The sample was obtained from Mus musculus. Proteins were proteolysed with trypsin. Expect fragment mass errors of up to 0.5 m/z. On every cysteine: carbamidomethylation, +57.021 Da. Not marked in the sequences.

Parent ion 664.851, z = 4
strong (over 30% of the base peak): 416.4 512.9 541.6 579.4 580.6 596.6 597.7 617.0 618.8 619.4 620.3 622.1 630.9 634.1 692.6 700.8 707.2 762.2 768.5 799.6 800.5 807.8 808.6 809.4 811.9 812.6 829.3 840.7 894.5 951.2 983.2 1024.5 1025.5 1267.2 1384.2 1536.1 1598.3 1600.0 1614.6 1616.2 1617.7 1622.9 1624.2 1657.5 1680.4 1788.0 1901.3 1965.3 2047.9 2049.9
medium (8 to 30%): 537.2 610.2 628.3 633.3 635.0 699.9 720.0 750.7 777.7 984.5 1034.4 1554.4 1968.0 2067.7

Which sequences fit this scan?
M(ox)IIYRDLISHDELFSDIYKIR (very strong, 99%)

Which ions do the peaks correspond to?
| m/z | ion |
|---|---|
| 416.4 | y_3 |
| 512.9 | y_12^3 |
| 537.2 | b_4 |
| 579.4 | y_4 |
| 580.6 | y_4 M+1 |
| 692.6 | y_5 |
| 699.9 | y_11^2 |
| 762.2 | y_18^3 |
| 768.5 | y_12^2 |
| 799.6 | y_19^3 or b_13-18^2 |
| 807.8 | y_6 |
| 808.6 | b_6 or b_13^2 |
| 811.9 | y_13^2 |
| 894.5 | y_7 |
| 1536.1 | y_12 |
| 1616.2 | b_13 |
| 1622.9 | y_13 |

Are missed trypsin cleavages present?
2, located after R5 and K19.

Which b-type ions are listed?
b4 and b13.

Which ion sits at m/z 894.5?
The identity of the m/z 894.5 peak is y_7: the last 7 residues (SDIYKIR), charge 1+.

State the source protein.
Translationally-controlled tumor protein (Tpt1, P63028), residues 1 to 21.